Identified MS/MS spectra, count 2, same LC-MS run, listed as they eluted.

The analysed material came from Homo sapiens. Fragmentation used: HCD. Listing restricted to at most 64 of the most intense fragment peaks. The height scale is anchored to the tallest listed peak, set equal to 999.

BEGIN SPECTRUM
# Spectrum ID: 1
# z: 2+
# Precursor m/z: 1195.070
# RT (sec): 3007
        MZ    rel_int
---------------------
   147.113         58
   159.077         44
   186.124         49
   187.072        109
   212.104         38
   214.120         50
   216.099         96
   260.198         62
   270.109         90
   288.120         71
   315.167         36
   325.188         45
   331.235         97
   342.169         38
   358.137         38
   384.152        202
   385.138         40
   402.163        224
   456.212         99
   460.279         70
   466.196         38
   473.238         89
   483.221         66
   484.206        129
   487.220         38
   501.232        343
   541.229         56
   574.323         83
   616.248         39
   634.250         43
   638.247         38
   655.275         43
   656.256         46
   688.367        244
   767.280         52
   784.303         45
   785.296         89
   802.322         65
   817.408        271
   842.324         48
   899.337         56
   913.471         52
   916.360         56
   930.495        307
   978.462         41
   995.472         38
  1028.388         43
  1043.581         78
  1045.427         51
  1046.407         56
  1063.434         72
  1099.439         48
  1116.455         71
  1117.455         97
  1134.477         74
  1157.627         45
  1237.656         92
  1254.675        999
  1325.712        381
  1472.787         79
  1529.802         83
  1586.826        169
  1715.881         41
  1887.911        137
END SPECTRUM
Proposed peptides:
  DATNVGDEGGFAPNILENKEGLE (0.90)
Fragment ions:
  187.072 b(2) +DA
  288.120 b(3) +T
  402.163 b(4) +N
  501.232 b(5) +V
  802.322 b(8) +GDE
  916.360 b(10) +GG
  1063.434 b(11) +F
  1134.477 b(12) +A
  913.471 y(8)-H2O
  1237.656 y(11)-H2O
  270.109 b(3)-H2O
  384.152 b(4)-H2O
  385.138 b(4)-NH3
  483.221 b(5)-H2O
  484.206 b(5)-NH3
  541.229 b(6)-NH3
  655.275 b(7)-H2O
  656.256 b(7)-NH3
  785.296 b(8)-NH3
  842.324 b(9)-NH3
  899.337 b(10)-NH3
  1045.427 b(11)-H2O
  1046.407 b(11)-NH3
  1116.455 b(12)-H2O
  1117.455 b(12)-NH3
  159.077 a(2)
  473.238 a(5)
  315.167 internal TNV
  325.188 internal PNI

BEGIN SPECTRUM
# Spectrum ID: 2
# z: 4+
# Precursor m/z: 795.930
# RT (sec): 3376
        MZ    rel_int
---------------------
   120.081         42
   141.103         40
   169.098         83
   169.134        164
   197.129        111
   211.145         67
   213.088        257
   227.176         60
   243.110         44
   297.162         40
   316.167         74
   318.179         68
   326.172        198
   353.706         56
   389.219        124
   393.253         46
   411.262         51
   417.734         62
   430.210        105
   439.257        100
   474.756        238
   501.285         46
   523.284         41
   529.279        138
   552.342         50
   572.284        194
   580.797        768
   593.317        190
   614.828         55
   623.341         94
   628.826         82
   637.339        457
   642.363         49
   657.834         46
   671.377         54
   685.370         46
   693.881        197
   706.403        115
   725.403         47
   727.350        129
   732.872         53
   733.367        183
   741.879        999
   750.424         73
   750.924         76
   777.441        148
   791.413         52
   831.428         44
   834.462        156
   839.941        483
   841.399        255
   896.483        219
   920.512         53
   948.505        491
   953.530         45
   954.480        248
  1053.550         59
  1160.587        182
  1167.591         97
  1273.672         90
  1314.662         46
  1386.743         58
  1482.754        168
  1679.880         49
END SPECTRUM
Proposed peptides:
  RHIAQLAGNSDLILPVPAFNVINGGSHAGNK (0.90)
Fragment ions:
  318.179 y(3) +GNK
  389.219 y(4) +A
  727.350 y(8)
  841.399 y(9) +N
  954.480 y(10) +I
  1053.550 y(11) +V
  1167.591 y(12) +N
  1314.662 y(13) +F
  657.834 y(13)(2+)
  1482.754 y(15) +PA
  741.879 y(15)(2+)
  791.413 y(16)(2+) +V
  839.941 y(17)(2+) +P
  896.483 y(18)(2+) +L
  732.872 y(15)-H2O(2+)
  733.367 y(15)-NH3(2+)
  831.428 y(17)-NH3(2+)
  243.110 internal AGN
  316.167 internal PAF
  430.210 internal PAFN
  529.279 internal PAFNV
  642.363 internal PAFNVI
  120.081 imm F